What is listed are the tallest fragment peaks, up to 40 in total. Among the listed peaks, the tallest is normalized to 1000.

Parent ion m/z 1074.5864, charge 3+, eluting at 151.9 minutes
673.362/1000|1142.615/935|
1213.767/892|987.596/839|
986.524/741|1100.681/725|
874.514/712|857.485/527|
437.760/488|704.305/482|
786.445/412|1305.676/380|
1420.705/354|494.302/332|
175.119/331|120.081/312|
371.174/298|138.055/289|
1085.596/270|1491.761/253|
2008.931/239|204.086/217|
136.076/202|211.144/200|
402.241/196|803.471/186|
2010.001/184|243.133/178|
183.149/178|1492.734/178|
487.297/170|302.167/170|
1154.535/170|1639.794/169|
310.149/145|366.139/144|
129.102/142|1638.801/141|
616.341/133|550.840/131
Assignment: AHTPIVLAALLLPLC[Carbamidomethyl]FADYGVEALGEQALR
Probability: 99%
Other possibilities: none
Modifications: carbamidomethylation on C15 | Formula: C148H237N37O41S | Precursor error: +1.7 ppm | Share of listed intensity explained: 85% | Taxon: Mus musculus | Stretches of unproven order: A1-T3, P4-A8, P13-C15, F16-A17, Q27-L29
Fragment matches:
120.08 immonium F
136.08 immonium Y
175.12 y_1
183.15 internal-PI-CO
211.14 internal-PI
310.15 b_3
371.17 internal-PLC[Carbamidomethyl]
402.24 b_8 2+
437.76 b_9 2+
487.30 y_4
494.30 b_10 2+
550.84 b_11 2+
616.34 y_5
673.36 y_6
704.31 internal-PLC[Carbamidomethyl]FAD
786.45 y_7
803.47 b_8
857.49 y_8
874.51 b_9
986.52 y_9
987.60 b_10
1085.60 y_10
1100.68 b_11
1142.62 y_11
1213.77 b_12
1305.68 y_12
1420.71 y_13
1638.80 y_15
1639.79 y_15 isotope

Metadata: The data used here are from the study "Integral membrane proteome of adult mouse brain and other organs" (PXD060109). Sample: Mus musculus. Sample details: genotype: wild type; material: lung; extract: integral membrane fraction (carbonate-extracted); time: adult. Proteolytic enzyme: trypsin.